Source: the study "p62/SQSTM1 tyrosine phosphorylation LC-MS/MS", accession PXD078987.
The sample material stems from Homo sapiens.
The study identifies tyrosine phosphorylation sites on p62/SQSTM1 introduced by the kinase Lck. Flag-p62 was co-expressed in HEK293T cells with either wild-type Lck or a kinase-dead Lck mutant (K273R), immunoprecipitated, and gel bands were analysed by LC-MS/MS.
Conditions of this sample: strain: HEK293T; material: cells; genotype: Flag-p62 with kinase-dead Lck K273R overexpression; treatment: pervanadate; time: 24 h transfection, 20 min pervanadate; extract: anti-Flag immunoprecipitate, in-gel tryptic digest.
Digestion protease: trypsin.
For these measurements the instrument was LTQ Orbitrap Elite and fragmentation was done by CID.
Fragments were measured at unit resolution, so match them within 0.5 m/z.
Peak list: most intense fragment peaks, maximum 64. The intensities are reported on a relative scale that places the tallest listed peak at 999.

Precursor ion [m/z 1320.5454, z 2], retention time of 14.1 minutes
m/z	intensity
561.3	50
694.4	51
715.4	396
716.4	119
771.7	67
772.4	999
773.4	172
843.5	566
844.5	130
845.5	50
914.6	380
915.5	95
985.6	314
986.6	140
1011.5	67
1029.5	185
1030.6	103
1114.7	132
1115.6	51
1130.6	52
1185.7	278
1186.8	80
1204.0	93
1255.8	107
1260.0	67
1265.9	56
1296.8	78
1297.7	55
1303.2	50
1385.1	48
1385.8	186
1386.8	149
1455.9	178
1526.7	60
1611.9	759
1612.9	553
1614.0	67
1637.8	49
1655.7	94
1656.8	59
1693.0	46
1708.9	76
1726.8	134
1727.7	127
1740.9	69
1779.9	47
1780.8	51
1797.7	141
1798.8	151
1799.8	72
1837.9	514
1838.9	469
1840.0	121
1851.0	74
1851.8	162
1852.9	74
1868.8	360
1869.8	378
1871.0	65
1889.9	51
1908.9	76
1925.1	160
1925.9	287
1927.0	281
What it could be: {"FSFC[+71.0371]C[+57.0215]SPEPEAEAEAAAGPGPC[+57.0215]ER": "70%", "something else": "30%"}
Measured neutral mass: 2639.076 Da
Fragment matches: y4 at 561.3, y6 at 715.4, b5 at 716.4, y7 at 772.4, y7 iso1 at 773.4, y8 at 843.5, y8 iso1 at 844.5, y9 at 914.6, y9 iso1 at 915.5, y10 at 985.6, y10 iso1 at 986.6, b8-18 at 1011.5, b8 at 1029.5, b8 iso1 at 1030.6, y11 at 1114.7, y11 iso1 at 1115.6, y12 at 1185.7, y12 iso1 at 1186.8, b10 at 1255.8, y13-18 at 1296.8, y14 at 1385.8, y14 iso1 at 1386.8, b12 at 1455.9, b13 at 1526.7, y16 at 1611.9, y16 iso1 at 1612.9, b14-18 at 1637.8, b14 at 1655.7, b14 iso1 at 1656.8, b15-18 at 1708.9, b15 at 1726.8, b15 iso1 at 1727.7, y17 at 1740.9, b16-18 at 1779.9, b16-18 iso1 at 1780.8, b16 at 1797.7, b16 iso1 at 1798.8, y18 at 1837.9, y18 iso1 at 1838.9, b17-18 at 1851.0, b17 at 1868.8, b17 iso1 at 1869.8, y19 at 1925.1, b18 at 1925.9, b18 iso1 at 1927.0